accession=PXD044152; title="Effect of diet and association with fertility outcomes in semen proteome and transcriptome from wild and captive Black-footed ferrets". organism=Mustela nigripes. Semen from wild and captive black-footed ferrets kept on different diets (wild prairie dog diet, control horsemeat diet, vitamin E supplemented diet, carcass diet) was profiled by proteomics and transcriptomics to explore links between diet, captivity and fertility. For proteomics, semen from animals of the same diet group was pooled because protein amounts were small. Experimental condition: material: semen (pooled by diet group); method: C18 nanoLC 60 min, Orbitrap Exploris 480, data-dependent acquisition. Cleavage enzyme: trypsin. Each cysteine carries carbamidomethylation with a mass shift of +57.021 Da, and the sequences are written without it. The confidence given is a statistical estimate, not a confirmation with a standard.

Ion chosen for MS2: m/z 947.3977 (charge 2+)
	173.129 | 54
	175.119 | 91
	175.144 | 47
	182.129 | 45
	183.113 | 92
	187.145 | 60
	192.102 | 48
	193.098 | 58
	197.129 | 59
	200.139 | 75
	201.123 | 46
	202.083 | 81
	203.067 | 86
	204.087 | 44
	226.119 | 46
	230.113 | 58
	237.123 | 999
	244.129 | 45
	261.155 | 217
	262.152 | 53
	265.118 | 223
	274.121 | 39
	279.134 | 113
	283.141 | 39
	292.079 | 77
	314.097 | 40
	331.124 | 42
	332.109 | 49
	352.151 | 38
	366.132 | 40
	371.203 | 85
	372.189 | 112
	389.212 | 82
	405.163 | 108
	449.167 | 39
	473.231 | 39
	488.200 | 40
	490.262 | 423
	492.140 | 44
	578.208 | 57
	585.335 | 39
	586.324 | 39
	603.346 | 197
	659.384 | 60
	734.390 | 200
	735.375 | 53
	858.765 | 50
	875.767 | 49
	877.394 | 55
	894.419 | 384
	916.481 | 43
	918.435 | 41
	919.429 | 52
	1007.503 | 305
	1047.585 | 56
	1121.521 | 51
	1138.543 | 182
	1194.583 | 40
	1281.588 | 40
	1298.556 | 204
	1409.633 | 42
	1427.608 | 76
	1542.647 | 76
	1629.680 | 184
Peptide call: TYSN(deam)ECMLCMLTQNK
Confidence: very strong
Modified residues: deamidation on N4
Formula: C76H124N20O28S4
Calculated mass: 1892.7777 Da
Marked peaks:
mz,ion
261.155,y2
389.212,y3
490.262,y4
603.346,y5
734.390,y6
894.419,y7
1007.503,y8
1138.543,y9
1427.608,y11
1542.647,y12
1629.680,y13
265.118,b2
352.151,b3
244.129,y2-NH3
371.203,y3-H2O
372.189,y3-NH3
473.231,y4-NH3
585.335,y5-H2O
586.324,y5-NH3
877.394,y7-NH3
1121.521,y9-NH3
449.167,b4-H2O
578.208,b5-H2O
237.123,a2
203.067,internal SN(deam)
230.113,internal TQ
274.121,internal LC
292.079,internal CM
314.097,internal SN(deam)E-H2O
332.109,internal SN(deam)E
366.132,internal YSN(deam)
405.163,internal CML
492.140,internal SN(deam)EC